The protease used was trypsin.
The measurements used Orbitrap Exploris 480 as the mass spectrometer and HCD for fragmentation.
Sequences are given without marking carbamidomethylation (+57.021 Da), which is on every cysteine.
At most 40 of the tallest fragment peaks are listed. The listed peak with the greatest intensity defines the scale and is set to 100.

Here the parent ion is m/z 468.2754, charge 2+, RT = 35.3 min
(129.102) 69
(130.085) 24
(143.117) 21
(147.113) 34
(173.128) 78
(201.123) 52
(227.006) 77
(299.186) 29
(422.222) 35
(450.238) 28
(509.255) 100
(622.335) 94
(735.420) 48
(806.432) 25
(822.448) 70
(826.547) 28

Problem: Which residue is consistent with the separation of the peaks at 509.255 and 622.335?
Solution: It works out to 113.080, which fits leucine or isoleucine (L/I) (residue mass 113.084).

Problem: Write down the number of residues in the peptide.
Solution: It has 9 residues.

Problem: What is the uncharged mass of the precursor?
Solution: Applying (m/z − 1.00728) × 2 yields 934.536 Da.

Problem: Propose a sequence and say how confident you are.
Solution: LSLLSSTSK
Confidence in the match: 99%
Other candidates: none found

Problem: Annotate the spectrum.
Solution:
147.113 → y1 +K
422.222 → y4 +STS
509.255 → y5 +S
622.335 → y6 +L
735.420 → y7 +L
822.448 → y8 +S
201.123 → b2 +LS
129.102 → y1-H2O
130.085 → y1-NH3
173.128 → a2

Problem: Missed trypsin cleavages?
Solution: No.

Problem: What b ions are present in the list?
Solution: b2.